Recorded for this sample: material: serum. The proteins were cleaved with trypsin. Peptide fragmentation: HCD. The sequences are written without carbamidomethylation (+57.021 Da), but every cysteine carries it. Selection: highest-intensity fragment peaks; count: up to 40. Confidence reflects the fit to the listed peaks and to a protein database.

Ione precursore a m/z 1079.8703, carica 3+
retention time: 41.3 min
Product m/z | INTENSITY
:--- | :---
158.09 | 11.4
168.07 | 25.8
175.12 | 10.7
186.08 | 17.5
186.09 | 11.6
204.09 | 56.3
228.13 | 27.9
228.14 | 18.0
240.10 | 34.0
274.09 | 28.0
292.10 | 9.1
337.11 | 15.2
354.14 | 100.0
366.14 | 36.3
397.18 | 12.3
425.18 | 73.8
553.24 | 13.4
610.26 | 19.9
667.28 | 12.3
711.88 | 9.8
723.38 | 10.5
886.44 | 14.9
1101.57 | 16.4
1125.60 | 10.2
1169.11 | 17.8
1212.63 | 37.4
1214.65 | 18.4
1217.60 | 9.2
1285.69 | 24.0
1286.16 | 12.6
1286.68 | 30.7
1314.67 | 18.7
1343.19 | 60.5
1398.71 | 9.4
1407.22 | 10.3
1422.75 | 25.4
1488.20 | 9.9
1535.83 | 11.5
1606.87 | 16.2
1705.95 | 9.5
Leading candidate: [Gln->pyro-Glu]-QQNAQGGFSSTQDTVVALHALSKYGAATFTR
P(correct): 0.99
Could also be: -
Modified residues: cyclisation to pyroglutamate on the N-terminus | Elemental formula: C141H217N41O47 | Calculated monoisotopic mass: 3236.5851 Da | Error: +1.2 ppm | Share of listed intensity explained: 71% | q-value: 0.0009 | Measured neutral mass: 3236.589 Da | Order not shown by the fragments: Q1-Q2, T11-V15, S22-K23, G25-T30
What each peak is:
y1: 175.12
y7: 723.38
y8: 886.44
y10: 1101.57
y11: 1214.65
y12: 1285.69
y13: 1422.75
y13++: 711.88
y14: 1535.83
y15: 1606.87
y16: 1705.95
y21++: 1125.60
y22++: 1169.11
y23++: 1212.63
y24++: 1286.16
y25++: 1314.67
y26++: 1343.19
y27++: 1407.22
b2: 240.10
b3: 354.14
b4: 425.18
b5: 553.24
b6: 610.26
b7: 667.28
y1-NH3: 158.09
y27-NH3++: 1398.71
b3-NH3: 337.11
a4: 397.18
internal NA: 186.09